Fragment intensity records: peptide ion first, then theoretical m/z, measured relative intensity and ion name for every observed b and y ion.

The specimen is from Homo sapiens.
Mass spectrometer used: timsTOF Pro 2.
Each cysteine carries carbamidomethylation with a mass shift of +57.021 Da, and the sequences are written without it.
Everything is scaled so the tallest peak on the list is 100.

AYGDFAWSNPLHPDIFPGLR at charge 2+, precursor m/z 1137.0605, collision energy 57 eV
407.16: 28 [b4+]
442.28: 74 [y4+]
554.22: 75 [b5+]
589.35: 42 [y5+]
625.26: 42 [b6+]
702.43: 41 [y6+]
811.34: 27 [b7+]
817.46: 47 [y7+]
898.37: 23 [b8+]
914.51: 100 [y8+]
1012.42: 46 [b9+]
1051.57: 48 [y9+]
1164.65: 49 [y10+]
1261.71: 40 [y11+]
1359.61: 35 [b12+]
1375.75: 18 [y12+]
1571.69: 23 [b14+]

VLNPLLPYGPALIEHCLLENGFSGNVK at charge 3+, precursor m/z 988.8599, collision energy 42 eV
327.20: 32 [b3+]
504.28: 43 [y5+]
537.34: 35 [b5+]
650.42: 100 [b6+]
708.37: 36 [y7+]
822.41: 38 [y8+]
910.54: 20 [b8+]
951.45: 42 [y9+]
999.51: 45 [y18++]
1028.02: 13 [y19++]
1158.08: 58 [y21++]
1214.62: 37 [y22++]
1319.69: 39 [y24++]
1376.71: 38 [y25++]

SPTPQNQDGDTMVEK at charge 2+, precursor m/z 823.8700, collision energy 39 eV
383.19: 100 [b4+]
506.26: 41 [y4+]
511.25: 38 [b5+]
607.31: 63 [y5+]
779.36: 34 [y7+]
894.39: 49 [y8+]
1022.45: 26 [y9+]
1040.43: 38 [b10+]
1136.49: 17 [y10+]

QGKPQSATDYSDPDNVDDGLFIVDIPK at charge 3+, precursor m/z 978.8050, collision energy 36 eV
244.17: 45 [y2+]
357.25: 40 [y3+]
472.28: 39 [y4+]
571.34: 41 [y5+]
684.43: 66 [y6+]
798.41: 47 [b8+]
802.84: 21 [b15++]
828.93: 47 [y15++]
831.50: 31 [y7+]
852.38: 39 [b16++]
909.89: 28 [b17++]
913.44: 57 [b9+]
967.41: 15 [b18++]
1001.60: 47 [y9+]
1116.63: 50 [y10+]
1163.53: 31 [b11+]
1198.56: 100 [y22++]
1231.66: 44 [y11+]
1232.07: 55 [b23++]
1278.56: 44 [b12+]

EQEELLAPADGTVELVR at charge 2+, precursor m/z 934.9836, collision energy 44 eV
516.19: 52 [b4+]
629.28: 90 [b5+]
742.36: 65 [b6+]
773.45: 38 [y7+]
813.40: 16 [b7+]
888.48: 45 [y8+]
959.52: 27 [y9+]
1056.57: 100 [y10+]
1127.61: 36 [y11+]
1240.69: 42 [y12+]
1353.77: 22 [y13+]